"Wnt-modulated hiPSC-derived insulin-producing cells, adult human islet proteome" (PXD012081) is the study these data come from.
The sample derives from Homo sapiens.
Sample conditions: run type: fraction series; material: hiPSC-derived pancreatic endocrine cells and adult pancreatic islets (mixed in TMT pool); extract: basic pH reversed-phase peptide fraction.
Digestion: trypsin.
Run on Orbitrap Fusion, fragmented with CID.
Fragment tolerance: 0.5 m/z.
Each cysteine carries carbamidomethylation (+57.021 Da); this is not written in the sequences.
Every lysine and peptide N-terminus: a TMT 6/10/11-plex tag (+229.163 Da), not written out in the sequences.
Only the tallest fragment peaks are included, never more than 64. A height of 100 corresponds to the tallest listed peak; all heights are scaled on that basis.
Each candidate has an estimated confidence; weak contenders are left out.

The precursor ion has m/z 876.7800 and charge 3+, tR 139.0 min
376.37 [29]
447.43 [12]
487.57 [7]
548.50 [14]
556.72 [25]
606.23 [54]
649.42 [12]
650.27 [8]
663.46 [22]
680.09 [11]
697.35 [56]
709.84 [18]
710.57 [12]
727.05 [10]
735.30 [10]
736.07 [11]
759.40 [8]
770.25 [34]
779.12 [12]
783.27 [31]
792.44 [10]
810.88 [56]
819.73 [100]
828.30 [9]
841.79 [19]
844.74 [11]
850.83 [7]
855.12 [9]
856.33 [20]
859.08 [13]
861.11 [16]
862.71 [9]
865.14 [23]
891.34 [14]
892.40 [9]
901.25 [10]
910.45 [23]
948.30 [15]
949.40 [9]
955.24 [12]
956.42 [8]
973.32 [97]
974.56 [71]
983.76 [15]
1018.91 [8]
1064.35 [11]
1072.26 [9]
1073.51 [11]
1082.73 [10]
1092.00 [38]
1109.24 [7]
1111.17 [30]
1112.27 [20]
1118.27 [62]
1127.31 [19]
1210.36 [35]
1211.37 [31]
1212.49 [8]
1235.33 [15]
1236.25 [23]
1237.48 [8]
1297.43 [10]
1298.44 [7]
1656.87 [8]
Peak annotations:
376.37 → y1
447.43 → y2
487.57 → y6 2+
548.50 → y3
649.42 → b10 2+
663.46 → y4
709.84 → y11 2+
735.30 → b12 2+
759.40 → y12 2+
779.12 → b13 2+
792.44 → y5-H2O
819.73 → b14-H2O 2+
828.30 → b14 2+
891.34 → b6
892.40 → b6 isotope
948.30 → b7
949.40 → b7 isotope
973.32 → y6
983.76 → b16 2+
1082.73 → b18-H2O 2+
1092.00 → b18 2+
1118.27 → b19-H2O 2+
1127.31 → b19 2+
1210.36 → b9
1211.37 → b9 isotope
1297.43 → b10
1298.44 → b10 isotope
Sequences that fit: {"IVDNGYGYVSN(deam)GSVYFDTAK": 0.55, "IVDN(deam)GYGYVSNGSVYFDTAK": 0.35}
The site of the modification is ambiguous.
Taxon: Homo sapiens | Neutral mass: 2627.318 Da